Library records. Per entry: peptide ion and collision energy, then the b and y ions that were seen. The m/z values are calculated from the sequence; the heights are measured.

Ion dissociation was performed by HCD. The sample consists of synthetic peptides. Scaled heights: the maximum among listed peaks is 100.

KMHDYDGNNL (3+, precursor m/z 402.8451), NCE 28
132.102 57 y1
256.618 13 b4++
260.143 8 b2
338.150 13 b5++
395.663 80 b6++
397.202 33 b3
424.174 100 b7++
481.195 70 b8++
512.229 35 b4
538.217 35 b9++
675.292 35 b5
790.319 33 b6
847.340 38 b7
961.383 48 b8

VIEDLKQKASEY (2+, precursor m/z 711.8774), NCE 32
182.081 39 y1
213.160 100 b2
311.124 7 y2
342.202 12 b3
427.224 8 y7++
457.229 51 b4
483.766 10 y8++
541.280 14 y9++
570.313 12 b5
597.288 66 y5
605.801 39 y10++
621.340 10 b11++
662.343 49 y11++
725.346 37 y6
826.467 12 b7
853.441 56 y7
954.562 7 b8
966.525 31 y8
1025.599 12 b9
1081.552 31 y9
1210.595 49 y10

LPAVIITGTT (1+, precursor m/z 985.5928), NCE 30
211.144 6 b2
282.181 20 b3
379.182 3 y4
381.250 100 b4
492.266 3 y5
494.334 82 b5
607.418 16 b6
708.465 6 b7
765.487 3 b8
866.535 2 b9

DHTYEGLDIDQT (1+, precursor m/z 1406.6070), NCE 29
248.124 4 y2
253.093 40 b2
354.141 43 b3
363.151 2 y3
476.235 2 y4
517.204 22 b4
591.262 2 y5
646.247 66 b5
703.268 37 b6
761.368 6 y7
816.352 54 b7
890.410 9 y8
931.379 100 b8
1044.463 56 b9
1053.474 10 y9
1154.521 6 y10
1159.490 58 b10
1287.549 36 b11
1291.580 11 y11

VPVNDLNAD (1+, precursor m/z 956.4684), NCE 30
197.128 66 b2
296.197 22 b3
410.240 35 b4
525.267 100 b5
638.351 61 b6
752.394 29 b7
823.431 18 b8
857.400 41 y8

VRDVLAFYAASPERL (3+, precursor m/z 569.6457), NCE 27
132.102 2 y1
257.653 20 y4++
288.203 4 y2
301.169 13 y5++
336.687 1 y6++
372.206 1 y7++
401.235 17 b7++
417.246 3 y3
453.738 5 y8++
470.272 3 b4
482.766 29 b8++
514.298 78 y4
518.285 20 b9++
553.803 2 b10++
583.356 9 b5
597.319 2 b11++
601.330 80 y5
654.393 52 b6
672.367 93 y6
726.380 3 y13++
743.405 61 y7
801.462 100 b7
906.468 15 y8
964.525 26 b8
1035.562 11 b9
1053.536 2 y9
1106.599 3 b10
1193.631 2 b11

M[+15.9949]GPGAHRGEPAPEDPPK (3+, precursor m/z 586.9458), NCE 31
147.113 2 y1
205.064 6 b2
244.166 12 y2
341.218 100 y3
341.674 2 y6++
425.719 1 y8++
430.175 1 b5
455.203 10 b9++
503.730 3 b10++
539.248 9 b11++
596.801 1 y11++
652.296 2 b13++
665.331 4 y12++
682.341 6 y6
709.810 50 b14++
729.360 3 y14++
758.336 1 b15++
777.887 8 y15++
806.397 6 y16++
850.430 4 y8
909.400 5 b9
1077.489 3 b11

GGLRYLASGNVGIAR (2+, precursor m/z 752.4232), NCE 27
175.119 100 y1
246.156 15 y2
384.235 59 b4
416.262 19 y4
495.262 6 b10++
515.330 9 y5
544.796 13 b11++
547.299 11 b5
573.307 23 b12++
629.849 17 b13++
660.383 13 b6
686.394 39 y7
731.420 72 b7
773.426 61 y8
818.452 11 b8
844.464 80 y9
957.548 53 y10
989.516 21 b10
1088.585 19 b11
1120.611 72 y11
1145.606 28 b12
1258.690 25 b13
1329.727 42 b14

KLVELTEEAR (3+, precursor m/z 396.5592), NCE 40
175.119 100 y1
242.186 8 b2
246.156 73 y2
341.255 14 b3
375.199 52 y3
470.297 18 b4
504.241 52 y4
583.381 6 b5
605.289 23 y5

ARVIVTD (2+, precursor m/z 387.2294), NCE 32
134.045 47 y1
228.146 17 b2
235.092 45 y2
320.711 3 b6++
327.214 23 b3
440.298 100 b4
539.366 84 b5
640.414 10 b6